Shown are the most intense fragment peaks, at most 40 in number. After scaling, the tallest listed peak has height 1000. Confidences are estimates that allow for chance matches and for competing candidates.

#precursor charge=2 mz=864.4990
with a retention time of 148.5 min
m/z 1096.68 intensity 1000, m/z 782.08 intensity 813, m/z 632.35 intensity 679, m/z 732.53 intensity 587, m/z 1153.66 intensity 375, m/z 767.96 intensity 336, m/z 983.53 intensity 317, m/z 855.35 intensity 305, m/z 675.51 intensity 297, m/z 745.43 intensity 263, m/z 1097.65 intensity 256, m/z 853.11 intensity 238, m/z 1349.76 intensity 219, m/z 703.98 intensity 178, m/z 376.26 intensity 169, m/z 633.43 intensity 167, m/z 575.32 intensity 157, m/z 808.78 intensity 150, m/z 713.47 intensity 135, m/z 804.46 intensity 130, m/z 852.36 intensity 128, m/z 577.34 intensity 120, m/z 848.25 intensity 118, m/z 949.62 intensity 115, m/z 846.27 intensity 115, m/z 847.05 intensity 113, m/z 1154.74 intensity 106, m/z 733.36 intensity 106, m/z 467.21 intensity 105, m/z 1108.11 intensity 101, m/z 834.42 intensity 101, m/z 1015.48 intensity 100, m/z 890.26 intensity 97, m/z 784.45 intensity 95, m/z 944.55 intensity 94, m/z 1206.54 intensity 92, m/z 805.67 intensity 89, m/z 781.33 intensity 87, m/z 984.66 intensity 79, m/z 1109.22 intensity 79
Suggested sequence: [TMT6plex]-GLIAEAAQLGPVGGVF, probable
Formula: C77[13C]4H131N18[15N]O22
Mass error: +0.8 ppm
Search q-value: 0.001
Specificity: one end was not made by the enzyme
Residues whose order the peaks leave open: G1-E5, A7-Q8, P11-V12, G13-F16
Fragment assignments: b9 (1096.68), y7 (632.35), b10 (1153.66), b8 (983.53), parent-H2O^2+ (855.35), y8 (745.43), b9 isotope (1097.65), b12 (1349.76), y7 isotope (633.43), y6 (575.32), b5 (713.47), b10 isotope (1154.74), y11 (1015.48), b6 (784.45), y10 (944.55), b8 isotope (984.66)

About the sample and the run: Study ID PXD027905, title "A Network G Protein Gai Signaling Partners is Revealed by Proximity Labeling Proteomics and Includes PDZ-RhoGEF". Species: Homo sapiens. The study used BioID2 proximity labeling in intact cells to find proteins that selectively interact with the GTP-bound (active) form of Gαi1. Biotinylated proteins from cells expressing BioID2-tagged Gαi1 constructs, including a constitutively active mutant, were compared by TMT 10-plex quantitative proteomics. All conditions are multiplexed in one pooled, fractionated sample. Cleaved with trypsin. Instrument: Orbitrap Fusion; fragmentation: CID. Fragment masses are of low resolution, good to about 0.5 m/z.